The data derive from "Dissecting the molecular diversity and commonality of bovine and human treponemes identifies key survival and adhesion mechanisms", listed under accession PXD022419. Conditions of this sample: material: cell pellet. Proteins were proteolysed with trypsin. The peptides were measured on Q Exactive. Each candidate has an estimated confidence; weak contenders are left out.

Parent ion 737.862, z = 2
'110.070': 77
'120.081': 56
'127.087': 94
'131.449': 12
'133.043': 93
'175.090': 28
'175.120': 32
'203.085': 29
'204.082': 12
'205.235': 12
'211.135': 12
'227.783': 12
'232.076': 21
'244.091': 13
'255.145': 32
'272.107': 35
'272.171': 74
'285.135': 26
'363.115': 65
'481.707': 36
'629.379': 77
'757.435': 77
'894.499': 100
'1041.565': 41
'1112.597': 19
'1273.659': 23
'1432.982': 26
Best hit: AMC[Carbamidomethyl]AFHQMLLPR (confidence 0.99)
Modified residues: carbamidomethylation on C3
Chemical formula: C64H103N19O15S3
Intensity explained: 75%
Bond coverage: 8 of 11
Neutral mass: 1473.709 Da
Explained peaks: 894.50 is y7, 133.04 is Imm-C(cam), 110.07 is Imm-H, 757.44 is y6, 629.38 is y5, 272.17 is y2, 363.12 is b3, 120.08 is Imm-F, 1041.57 is y8, 255.15 is y2-NH3, 175.12 is y1, 203.09 is b2, 175.09 is a2, 285.14 is FH internal, 232.08 is C[Carbamidomethyl]A internal, 1112.60 is y9